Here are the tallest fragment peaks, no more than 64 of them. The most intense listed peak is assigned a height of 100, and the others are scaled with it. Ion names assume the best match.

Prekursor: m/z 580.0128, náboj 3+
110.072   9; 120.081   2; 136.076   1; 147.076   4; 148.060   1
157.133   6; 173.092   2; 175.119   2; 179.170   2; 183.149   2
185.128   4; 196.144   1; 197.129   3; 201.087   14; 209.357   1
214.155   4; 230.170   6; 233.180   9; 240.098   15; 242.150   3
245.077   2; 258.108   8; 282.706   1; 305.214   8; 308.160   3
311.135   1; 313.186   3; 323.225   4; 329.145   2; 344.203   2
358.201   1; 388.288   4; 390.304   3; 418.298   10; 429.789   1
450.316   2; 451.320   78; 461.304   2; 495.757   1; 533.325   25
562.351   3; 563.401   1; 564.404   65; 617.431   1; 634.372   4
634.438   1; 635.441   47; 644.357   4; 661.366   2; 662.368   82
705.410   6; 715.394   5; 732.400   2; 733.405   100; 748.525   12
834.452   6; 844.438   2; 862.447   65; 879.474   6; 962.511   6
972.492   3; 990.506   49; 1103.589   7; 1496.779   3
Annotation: y1 +K[TMTpro] at 451.32; y2 +L at 564.40; y2 2+ at 282.71; y3 +A at 635.44; y4 +I at 748.53; b1 +[TMTpro]-L at 418.30; b2 +D at 533.33; b3 +E at 662.37; b4 +A at 733.41; b5 +E at 862.45; b6 +Q at 990.51; b7 +I at 1103.59; y3-H2O at 617.43; b3-H2O at 644.36; b4-H2O at 715.39; b5-H2O at 844.44; b6-H2O at 972.49; a1 at 390.30; a3 at 634.37; a4 at 705.41; a5 at 834.45; a6 at 962.51; int. IA-CO at 157.13; int. EA-CO at 173.09; int. IA at 185.13; int. EA at 201.09; int. QI-CO at 214.16; int. EQ-H2O at 240.10; int. QI at 242.15; int. DE at 245.08; int. EQ at 258.11; int. AEQ-H2O at 311.14; int. QIA at 313.19; int. AEQ at 329.15; intact tag at 305.21
Proposed sequence: [TMTpro]-LDEAEQIALK[TMTpro] (prob. 50%); [TMTpro]-LDEAEQLALK[TMTpro] (prob. 50%)

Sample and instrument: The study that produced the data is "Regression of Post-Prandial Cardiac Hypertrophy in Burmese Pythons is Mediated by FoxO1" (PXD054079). Material from Python bivittatus was analysed. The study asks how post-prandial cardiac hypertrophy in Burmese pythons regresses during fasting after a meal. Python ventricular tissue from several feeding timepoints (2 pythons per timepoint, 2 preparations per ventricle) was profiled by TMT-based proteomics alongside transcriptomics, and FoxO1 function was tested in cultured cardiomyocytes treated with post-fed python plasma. Experimental condition: material: heart ventricle tissue; mixed: pooled feeding timepoints (TMT multiplex). The proteins were cleaved with trypsin. Spectra were acquired on Q Exactive HF-X. Where isotope peaks gave a fragment's charge, it was converted to its singly charged m/z.